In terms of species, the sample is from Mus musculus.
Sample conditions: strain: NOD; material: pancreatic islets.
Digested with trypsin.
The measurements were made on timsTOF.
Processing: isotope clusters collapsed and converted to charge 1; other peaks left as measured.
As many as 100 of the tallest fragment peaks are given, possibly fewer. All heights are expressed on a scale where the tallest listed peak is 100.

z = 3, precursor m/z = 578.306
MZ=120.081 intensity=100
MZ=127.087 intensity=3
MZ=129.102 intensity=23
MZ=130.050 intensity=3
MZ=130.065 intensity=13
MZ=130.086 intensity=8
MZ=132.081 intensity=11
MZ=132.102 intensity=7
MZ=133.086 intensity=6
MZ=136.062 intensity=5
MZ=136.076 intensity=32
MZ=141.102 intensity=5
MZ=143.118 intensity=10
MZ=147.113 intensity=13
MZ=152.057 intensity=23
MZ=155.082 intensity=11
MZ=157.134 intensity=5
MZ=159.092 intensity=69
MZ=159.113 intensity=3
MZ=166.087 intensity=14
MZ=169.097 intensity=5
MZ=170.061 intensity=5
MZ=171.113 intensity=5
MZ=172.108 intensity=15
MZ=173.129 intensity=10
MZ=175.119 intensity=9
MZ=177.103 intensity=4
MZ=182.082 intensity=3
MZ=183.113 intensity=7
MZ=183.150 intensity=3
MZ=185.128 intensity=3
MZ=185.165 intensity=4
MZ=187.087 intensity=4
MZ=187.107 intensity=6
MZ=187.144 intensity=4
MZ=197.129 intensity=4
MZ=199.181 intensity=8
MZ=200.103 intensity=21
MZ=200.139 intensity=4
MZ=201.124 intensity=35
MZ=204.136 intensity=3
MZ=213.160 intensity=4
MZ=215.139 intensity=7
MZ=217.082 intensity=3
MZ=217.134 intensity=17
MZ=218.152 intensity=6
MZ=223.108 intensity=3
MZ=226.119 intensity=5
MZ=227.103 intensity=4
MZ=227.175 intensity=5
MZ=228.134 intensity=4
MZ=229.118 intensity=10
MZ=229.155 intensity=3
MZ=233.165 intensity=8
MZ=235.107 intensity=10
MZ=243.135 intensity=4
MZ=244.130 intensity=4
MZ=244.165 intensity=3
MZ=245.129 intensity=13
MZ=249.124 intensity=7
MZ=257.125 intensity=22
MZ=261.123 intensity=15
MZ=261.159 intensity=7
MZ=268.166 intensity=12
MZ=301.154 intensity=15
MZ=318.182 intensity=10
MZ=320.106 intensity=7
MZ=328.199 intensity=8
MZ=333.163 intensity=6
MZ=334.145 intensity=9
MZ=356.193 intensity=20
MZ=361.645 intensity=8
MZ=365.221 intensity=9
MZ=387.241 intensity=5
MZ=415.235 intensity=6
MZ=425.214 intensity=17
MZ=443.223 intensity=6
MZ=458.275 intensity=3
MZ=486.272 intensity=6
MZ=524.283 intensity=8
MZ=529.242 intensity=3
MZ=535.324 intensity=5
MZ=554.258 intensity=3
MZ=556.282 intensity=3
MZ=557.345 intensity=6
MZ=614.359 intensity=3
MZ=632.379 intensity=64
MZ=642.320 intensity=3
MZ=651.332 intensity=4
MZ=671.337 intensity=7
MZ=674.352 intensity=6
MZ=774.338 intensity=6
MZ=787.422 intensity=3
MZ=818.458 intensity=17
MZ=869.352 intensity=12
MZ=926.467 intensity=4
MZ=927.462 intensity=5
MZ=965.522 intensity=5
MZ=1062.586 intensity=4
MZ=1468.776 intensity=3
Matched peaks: y(1) +K at 147.113, y(2) +A at 218.152, y(3) +F at 365.221, y(3)^2 at 183.113, y(5) +GL at 535.324, y(5)^2 at 268.166, y(6) +P at 632.379, y(7) +W at 818.458, y(8) +F at 965.522, y(9) +P at 1062.586, b(2) +(+57.02)-AA at 200.103, b(3) +G at 257.125, b(4) +V at 356.193, b(5) +S at 443.223, b(7) +VE at 671.337, y(1)-H2O at 129.102, y(1)-NH3 at 130.086, y(2)-H2O at 200.139, y(2)-NH3 at 201.124, b(5)-H2O at 425.214, b(6)-H2O at 524.283, a(2) at 172.108, a(4) at 328.199, int. PG-CO at 127.087, int. GL-CO at 143.118, int. PG at 155.082, int. VS-CO at 159.113, int. VS-H2O at 169.097, int. GL at 171.113, int. VS at 187.107, int. PF-CO at 217.134, int. GVS-H2O at 226.119, int. EP at 227.103, int. AGV at 228.134, int. VE at 229.118, int. LF-CO at 233.165, int. GVS at 244.130, int. PF at 245.129, int. LF at 261.159, int. GLF at 318.182, int. PGLF at 415.235, int. PGLFA at 486.272, Imm-F at 120.081, Imm-W at 159.092
Call: (+57.02)-AAGVSVEPFWPGLFAK
Posterior probability: 0.75
Precursor neutral mass: 1731.896 Da